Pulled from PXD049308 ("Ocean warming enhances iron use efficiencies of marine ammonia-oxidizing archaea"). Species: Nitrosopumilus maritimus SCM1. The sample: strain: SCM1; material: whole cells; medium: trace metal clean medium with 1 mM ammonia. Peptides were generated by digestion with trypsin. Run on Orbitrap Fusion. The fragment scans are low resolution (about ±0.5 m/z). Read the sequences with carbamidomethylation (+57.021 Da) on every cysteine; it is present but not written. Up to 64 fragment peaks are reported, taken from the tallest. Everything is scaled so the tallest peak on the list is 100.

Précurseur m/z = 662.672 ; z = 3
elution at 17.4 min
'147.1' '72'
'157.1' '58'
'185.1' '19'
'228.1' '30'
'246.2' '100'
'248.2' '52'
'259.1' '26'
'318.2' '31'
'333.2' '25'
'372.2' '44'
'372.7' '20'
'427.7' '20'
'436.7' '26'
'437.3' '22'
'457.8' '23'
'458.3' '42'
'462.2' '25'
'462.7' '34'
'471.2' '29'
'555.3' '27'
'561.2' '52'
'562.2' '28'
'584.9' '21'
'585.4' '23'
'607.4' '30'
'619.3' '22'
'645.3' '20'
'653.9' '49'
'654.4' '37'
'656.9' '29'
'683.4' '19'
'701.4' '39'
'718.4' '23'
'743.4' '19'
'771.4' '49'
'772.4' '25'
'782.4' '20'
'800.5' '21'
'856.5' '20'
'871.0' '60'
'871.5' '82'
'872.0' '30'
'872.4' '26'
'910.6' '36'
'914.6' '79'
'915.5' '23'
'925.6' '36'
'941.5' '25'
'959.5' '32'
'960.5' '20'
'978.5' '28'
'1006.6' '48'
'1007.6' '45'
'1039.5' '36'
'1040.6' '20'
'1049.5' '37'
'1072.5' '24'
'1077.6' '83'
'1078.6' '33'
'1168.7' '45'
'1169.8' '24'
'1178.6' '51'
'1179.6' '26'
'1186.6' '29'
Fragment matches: y1 147.1; y2 246.2; y10+++ 372.2; b7++ 436.7; y8++ 457.8; y4 458.3; b4 561.2; b10-H2O++ 584.9; p-H2O+++ 656.9; y6-H2O 683.4; y6 701.4; a6 743.4; b6 771.4; b6 M+1 772.4; y7 800.5; b15++ 871.0; y8 914.6; y8 M+1 915.5; b8-H2O 941.5; b8 959.5; b8 M+1 960.5; b9 1072.5; b10 1186.6
Peptide call: DRECPITSINVDKPDVK
Estimated confidence: firm, 99%
Mods: only the fixed ones
Theoretical neutral mass: 1984.9888 Da
Explained intensity: 39%
Bonds covered: 10 of 16
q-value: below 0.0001
Source protein: Guanylate cyclase domain-containing protein (Nmar_1062, A9A4I0)
Position in protein: 286-302
Organism: Nitrosopumilus maritimus
Neutral mass: 1984.994 Da
Stretches of unproven order: D1-C4, P5-I6, D12-K13, P14-D15